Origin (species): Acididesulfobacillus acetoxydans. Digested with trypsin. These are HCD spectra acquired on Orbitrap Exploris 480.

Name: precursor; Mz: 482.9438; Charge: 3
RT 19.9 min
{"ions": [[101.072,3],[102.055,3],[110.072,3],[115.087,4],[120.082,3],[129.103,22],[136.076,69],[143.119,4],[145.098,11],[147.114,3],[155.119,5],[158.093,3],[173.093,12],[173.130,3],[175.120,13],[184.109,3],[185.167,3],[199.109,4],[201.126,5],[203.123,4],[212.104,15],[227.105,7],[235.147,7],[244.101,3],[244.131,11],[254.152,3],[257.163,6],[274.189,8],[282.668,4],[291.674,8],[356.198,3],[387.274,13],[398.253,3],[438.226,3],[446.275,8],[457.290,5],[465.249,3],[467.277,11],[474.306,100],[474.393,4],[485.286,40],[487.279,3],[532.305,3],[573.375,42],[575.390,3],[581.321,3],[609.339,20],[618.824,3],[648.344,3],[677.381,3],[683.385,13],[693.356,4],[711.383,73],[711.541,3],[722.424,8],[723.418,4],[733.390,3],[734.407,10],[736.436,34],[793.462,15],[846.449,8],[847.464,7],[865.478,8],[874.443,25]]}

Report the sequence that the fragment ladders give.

The precursor m/z of 482.9438 at charge 3+ translates to a neutral mass of 1445.810 Da.

The y series goes from the C-terminus, and its starting value is water plus a proton (19.018):
y1 175.120: +156.102 = R
y2 274.189: +99.069 = V
y3 387.274: +113.085 = L/I
y4 474.306: +87.032 = S
y5 573.375: +99.069 = V
y6 736.436: +163.061 = Y
y7 865.478: +129.042 = E
Difference between MH+ and the last y ion: 581.34 = a gap, not read here

From the N-terminus, the b series, with one proton (1.007) as its origin:
b? 398.253: +397.246 = a gap, not read here
b? 485.286: +87.033 = S
b? 711.383: +226.097 = a gap (could be E + P, in either order)
b? 874.443: +163.060 = Y

Across the two ladders, b 485.286 to the complement of y 865.478: 97.06 = P

Result: [gap 397.246]SPEYVSLVR, incomplete where a mass is shown. L = Leu or Ile.

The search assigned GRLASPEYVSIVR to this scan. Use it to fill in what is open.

GRLA weighs 397.244, for the gap of 397.246.
The whole peptide comes to 1445.799 Da, against 1445.810 measured.

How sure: 0.99
Identified fragments: 175.120 y1, 274.189 y2, 387.274 y3, 474.306 y4, 573.375 y5, 736.436 y6, 865.478 y7, 398.253 b4, 485.286 b5, 291.674 b6^2, 711.383 b7, 356.198 b7^2, 874.443 b8, 158.093 y1-17, 257.163 y2-17, 847.464 y7-18, 467.277 b5-18, 282.668 b6-18^2, 457.290 a5, 683.385 a7, 846.449 a8, 173.130 internal-SI-28, 199.109 internal-PE-28, 201.126 internal-SI, 227.105 internal-PE, 102.055 imm E, 136.076 imm Y